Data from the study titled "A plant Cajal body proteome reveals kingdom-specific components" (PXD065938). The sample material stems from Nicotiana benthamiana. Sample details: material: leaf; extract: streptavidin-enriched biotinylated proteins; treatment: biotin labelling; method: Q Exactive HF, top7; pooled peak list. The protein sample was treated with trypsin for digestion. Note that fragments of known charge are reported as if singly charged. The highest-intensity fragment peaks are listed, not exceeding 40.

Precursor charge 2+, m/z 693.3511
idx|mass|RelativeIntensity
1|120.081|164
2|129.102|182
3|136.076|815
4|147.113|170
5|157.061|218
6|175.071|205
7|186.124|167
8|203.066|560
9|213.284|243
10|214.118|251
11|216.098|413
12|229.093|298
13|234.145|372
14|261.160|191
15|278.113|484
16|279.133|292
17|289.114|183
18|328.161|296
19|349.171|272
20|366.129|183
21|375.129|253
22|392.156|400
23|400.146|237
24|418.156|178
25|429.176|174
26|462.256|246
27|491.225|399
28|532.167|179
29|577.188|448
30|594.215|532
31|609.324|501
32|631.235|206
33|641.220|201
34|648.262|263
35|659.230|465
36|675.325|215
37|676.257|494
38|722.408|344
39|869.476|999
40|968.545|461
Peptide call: SDSQVFLFLN(+0.98)SK
Estimated confidence: near certain, 99%
Modified residues: deamidation on N10 | Elemental formula: C63H96N14O21 | Observed mass: 1384.688 Da | Order not shown by the fragments: S1-D2, S3-Q4
Fragment matches: 120.081 is immonium F, 129.102 is y1-H2O+, 147.113 is y1+, 175.071 is a2+, 203.066 is b2+, 234.145 is y2+, 349.171 is y3+, 400.146 is b4-H2O+, 418.156 is b4+, 462.256 is y4+, 609.324 is y5+, 722.408 is y6+, 869.476 is y7+, 968.545 is y8+